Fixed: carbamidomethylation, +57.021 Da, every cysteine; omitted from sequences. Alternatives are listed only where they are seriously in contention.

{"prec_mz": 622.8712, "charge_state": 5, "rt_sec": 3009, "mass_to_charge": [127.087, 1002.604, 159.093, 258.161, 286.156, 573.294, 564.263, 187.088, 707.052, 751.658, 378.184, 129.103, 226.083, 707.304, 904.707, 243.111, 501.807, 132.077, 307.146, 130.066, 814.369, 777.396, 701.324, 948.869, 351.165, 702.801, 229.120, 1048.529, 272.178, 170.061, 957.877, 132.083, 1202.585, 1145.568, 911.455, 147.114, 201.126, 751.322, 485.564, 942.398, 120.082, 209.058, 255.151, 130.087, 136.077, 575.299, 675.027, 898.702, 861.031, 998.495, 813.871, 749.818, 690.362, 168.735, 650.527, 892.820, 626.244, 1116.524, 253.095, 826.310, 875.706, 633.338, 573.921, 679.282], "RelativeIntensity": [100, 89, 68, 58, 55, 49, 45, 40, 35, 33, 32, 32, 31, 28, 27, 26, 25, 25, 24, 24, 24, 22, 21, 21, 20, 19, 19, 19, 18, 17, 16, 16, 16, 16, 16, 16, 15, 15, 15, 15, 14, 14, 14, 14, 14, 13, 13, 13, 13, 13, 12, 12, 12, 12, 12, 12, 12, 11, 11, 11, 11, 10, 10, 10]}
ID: VWLDDTEHDMNQGDDHGFSPLHWACK (confident)
Modifications: only the fixed ones
Elemental formula: C135H188N38O44S2
Monoisotopic mass: 3109.3083 Da
Mass error: +3.6 ppm
Backbone bonds with an ion: 14 of 25
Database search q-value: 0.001
Protein match: Integrin-linked protein kinase (LOC113497766, A0A7E5VY61)
Protein positions: 18-43
Protein's organism: Trichoplusia ni
Order taken from the database: V1-W2, D4-E7, H8-Q12, G13-D14, D15-H16, P20-L21
Fragment matches: immonium W (159.093) | a2 (258.161) | b2 (286.156) | y9^2 (573.294) | y4 (564.263) | y19^3 13C (751.658) | y3 (378.184) | y1-H2O (129.103) | y23^3 (904.707) | y2 (307.146) | y14^2 13C (814.369) | y5 (701.324) | y5^2 (351.165) | y10 (1202.585) | y9 (1145.568) | y7 (911.455) | y1 (147.114) | y19^3 (751.322) | y12^3 (485.564) | y24^3 (942.398) | immonium F (120.082) | y1-NH3 (130.087) | y8 (998.495) | y14^2 (813.871)

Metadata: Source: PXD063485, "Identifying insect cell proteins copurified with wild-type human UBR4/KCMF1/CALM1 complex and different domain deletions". The biological source of the sample is Trichoplusia ni. Sample details: strain: High Five cells; material: purified recombinant human UBR4/KCMF1/CALM1 complex with copurified insect proteins; extract: HisTrap affinity and size-exclusion purification. The peptides result from digestion with trypsin. Instrument used: Orbitrap Exploris 480. Fragmentation used: HCD.